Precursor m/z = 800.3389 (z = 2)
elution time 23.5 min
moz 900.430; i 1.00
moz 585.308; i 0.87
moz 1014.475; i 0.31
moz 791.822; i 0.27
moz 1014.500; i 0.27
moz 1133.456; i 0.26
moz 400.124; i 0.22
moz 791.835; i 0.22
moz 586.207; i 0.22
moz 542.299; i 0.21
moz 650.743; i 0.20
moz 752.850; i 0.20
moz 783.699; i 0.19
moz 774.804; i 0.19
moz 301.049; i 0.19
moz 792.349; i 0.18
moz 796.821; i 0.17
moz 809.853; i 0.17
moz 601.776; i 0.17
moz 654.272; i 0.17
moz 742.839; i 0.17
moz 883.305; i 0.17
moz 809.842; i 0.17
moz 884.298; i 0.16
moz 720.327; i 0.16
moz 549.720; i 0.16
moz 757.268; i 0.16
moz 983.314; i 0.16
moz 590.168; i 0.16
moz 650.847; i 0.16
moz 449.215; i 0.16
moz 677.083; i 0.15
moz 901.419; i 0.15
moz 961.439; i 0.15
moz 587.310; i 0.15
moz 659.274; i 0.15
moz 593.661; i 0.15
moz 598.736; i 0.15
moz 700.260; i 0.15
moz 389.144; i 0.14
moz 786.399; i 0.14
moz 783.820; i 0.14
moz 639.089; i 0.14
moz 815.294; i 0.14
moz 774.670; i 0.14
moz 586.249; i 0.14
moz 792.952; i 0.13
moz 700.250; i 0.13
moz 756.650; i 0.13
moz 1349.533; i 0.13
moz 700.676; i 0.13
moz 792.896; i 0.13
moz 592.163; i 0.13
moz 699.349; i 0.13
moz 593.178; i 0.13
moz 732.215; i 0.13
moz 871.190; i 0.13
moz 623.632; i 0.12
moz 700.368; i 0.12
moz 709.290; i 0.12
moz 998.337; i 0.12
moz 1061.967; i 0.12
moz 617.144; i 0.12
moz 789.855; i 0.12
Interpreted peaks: 585.31: y5+ | 699.35: y6+ | 786.40: y7+ | 900.43: y9+ | 1014.48: y10+ | 400.12: b3+ | 586.21: b4+ | 700.25: b5+ | 757.27: b6+ | 883.31: b8-H2O+ | 884.30: b8-NH3+ | 998.34: b9-NH3+ | 791.82: p-NH3++
Rank 1: GY[+79.9663]VWNGGSNPQANR
Posterior probability: 98%
Chemical formula: C65H95N22O24P
Monoisotopic mass: 1598.6627 Da
Mass error: +0.3 ppm
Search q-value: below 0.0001
Source protein: Serine/threonine-protein kinase RIO1 (RIOK1, Q9BRS2)
Precursor neutral mass: 1598.663 Da

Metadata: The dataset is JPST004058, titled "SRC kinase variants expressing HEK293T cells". Species of origin: Homo sapiens. Recorded for this sample: strain: HEK293T; material: cell lysate; extract: TiO2 phosphopeptide enrichment. The proteins were cleaved with trypsin.